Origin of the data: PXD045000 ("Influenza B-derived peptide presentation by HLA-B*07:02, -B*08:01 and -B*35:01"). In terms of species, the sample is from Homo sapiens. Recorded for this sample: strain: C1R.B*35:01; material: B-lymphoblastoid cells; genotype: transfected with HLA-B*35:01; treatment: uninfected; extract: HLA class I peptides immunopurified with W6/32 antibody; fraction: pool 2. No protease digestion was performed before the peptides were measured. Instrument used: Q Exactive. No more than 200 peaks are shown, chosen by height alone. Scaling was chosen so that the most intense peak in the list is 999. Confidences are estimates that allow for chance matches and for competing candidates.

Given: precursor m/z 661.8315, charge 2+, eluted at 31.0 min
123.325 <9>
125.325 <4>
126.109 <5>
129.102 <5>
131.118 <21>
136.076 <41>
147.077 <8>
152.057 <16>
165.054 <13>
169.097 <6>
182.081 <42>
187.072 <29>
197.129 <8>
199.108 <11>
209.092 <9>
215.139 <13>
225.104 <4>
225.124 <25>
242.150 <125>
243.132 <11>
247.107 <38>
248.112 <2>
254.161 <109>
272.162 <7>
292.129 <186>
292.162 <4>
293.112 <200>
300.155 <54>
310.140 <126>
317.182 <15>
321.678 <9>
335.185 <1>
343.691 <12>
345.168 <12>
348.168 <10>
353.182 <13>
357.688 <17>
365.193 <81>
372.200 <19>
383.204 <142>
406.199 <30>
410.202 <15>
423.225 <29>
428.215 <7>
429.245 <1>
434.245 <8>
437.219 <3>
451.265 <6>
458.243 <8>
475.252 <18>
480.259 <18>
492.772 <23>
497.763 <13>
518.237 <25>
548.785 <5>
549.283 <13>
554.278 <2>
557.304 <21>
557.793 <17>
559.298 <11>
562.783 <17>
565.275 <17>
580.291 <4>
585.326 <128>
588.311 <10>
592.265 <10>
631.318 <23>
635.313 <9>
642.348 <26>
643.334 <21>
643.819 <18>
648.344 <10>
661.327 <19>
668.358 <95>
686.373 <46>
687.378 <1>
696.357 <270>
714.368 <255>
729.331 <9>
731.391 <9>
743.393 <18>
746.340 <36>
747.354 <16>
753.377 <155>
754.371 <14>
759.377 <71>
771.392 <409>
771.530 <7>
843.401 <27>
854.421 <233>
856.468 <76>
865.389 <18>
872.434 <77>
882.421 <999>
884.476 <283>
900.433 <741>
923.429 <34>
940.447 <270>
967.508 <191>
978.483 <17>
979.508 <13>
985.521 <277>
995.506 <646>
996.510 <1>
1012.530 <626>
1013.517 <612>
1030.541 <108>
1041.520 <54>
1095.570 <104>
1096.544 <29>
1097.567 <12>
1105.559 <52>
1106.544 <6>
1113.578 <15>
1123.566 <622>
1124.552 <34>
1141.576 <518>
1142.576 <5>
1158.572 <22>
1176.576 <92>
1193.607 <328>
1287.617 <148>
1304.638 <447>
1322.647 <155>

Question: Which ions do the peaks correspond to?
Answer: y1 +Y (182.08) | y2 +Q (310.14) | y3 +L (423.23) | y6 +HGE (746.34) | y7 +P (843.40) | y8 +P (940.45) | y9 +R (1096.54) | y9++ (548.79) | y10 +P (1193.61) | b3 +EPR (383.20) | b4 +P (480.26) | b6 +PH (714.37) | b6++ (357.69) | b7 +G (771.39) | b8 +E (900.43) | b9 +L (1013.52) | b10 +Q (1141.58) | y2-H2O (292.13) | y2-NH3 (293.11) | y3-NH3 (406.20) | y5-NH3 (592.27) | y8-NH3 (923.43) | y10-NH3 (1176.58) | b2-H2O (209.09) | b3-H2O (365.19) | b5-H2O (559.30) | b6-H2O (696.36) | b7-H2O (753.38) | b7-NH3 (754.37) | b8-H2O (882.42) | b9-H2O (995.51) | b10-H2O (1123.57) | b10-NH3 (1124.55) | b10-NH3++ (562.78) | a2 (199.11) | a6 (686.37) | a7 (743.39) | a8 (872.43) | a9 (985.52) | a10 (1113.58) | p (1322.65) | int GE (187.07) | int EL-CO (215.14) | int EL-H2O (225.12) | int LQ (242.15) | int EL (243.13) | int PR (254.16) | int GEL (300.16) | int GELQ (428.22) | int PPHGE (518.24) | int PRPPH (585.33) | int PPHGEL (631.32) | int PRPPHG (642.35) | Imm-Y (136.08) | a6 isotope (687.38) | b9-H2O isotope (996.51) | b10 isotope (1142.58)

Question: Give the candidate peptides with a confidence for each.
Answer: EPRPPHGELQY
Certainty: high
Could also be: none

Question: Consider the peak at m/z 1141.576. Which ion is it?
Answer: m/z 1141.576 is due to b10, that is, the first 10 residues (EPRPPHGELQ), charge 1+.